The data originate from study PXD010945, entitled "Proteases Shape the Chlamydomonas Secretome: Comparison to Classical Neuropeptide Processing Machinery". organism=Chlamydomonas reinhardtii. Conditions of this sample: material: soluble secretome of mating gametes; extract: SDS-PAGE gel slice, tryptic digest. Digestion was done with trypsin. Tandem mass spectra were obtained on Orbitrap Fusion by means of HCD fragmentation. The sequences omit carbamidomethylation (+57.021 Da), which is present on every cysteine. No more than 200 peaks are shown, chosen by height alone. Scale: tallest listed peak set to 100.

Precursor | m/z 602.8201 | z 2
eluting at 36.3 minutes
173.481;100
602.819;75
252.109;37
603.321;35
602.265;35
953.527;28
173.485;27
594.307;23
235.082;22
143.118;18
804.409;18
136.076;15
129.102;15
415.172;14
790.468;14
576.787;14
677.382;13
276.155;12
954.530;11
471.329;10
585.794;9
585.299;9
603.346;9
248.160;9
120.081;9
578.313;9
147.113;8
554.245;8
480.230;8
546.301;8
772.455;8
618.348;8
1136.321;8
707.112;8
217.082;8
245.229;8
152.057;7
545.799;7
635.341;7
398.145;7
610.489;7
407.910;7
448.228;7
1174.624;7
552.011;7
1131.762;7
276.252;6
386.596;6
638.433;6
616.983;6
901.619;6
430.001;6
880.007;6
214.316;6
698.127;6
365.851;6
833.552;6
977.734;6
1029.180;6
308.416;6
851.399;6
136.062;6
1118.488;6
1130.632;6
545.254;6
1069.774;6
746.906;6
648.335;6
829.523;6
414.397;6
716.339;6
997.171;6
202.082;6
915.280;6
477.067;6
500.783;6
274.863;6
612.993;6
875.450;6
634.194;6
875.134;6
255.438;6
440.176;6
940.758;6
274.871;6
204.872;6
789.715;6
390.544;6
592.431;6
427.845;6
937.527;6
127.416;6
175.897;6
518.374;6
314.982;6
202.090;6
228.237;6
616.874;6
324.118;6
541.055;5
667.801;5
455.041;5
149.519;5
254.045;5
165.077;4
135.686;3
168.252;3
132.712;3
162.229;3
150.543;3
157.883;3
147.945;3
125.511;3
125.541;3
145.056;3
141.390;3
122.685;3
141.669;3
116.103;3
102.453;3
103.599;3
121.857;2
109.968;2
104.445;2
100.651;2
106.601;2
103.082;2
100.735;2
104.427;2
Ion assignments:
- y1 +K, 147.113
- y2 +T, 248.160
- y6, 578.313
- y7 +V, 677.382
- y8 +L, 790.468
- y9 +Y, 953.527
- y10(2+) +H, 545.799
- b2 +NH, 252.109
- b3 +Y, 415.172
- y1-H2O, 129.102
- y8-H2O, 772.455
- b2-NH3, 235.082
- b3-NH3, 398.145
- precursor-NH3(2+), 594.307
- precursor(2+), 602.819
- immonium Y, 136.076
- y10(2+) isotope, 546.301
- precursor(2+) isotope, 603.321
- y9 isotope, 954.530
Ranked matches: {"NHYLVSATATK": "99%"}
Formula: C53H85N15O17
Monoisotopic mass: 1203.6248 Da
Matched intensity: 31%
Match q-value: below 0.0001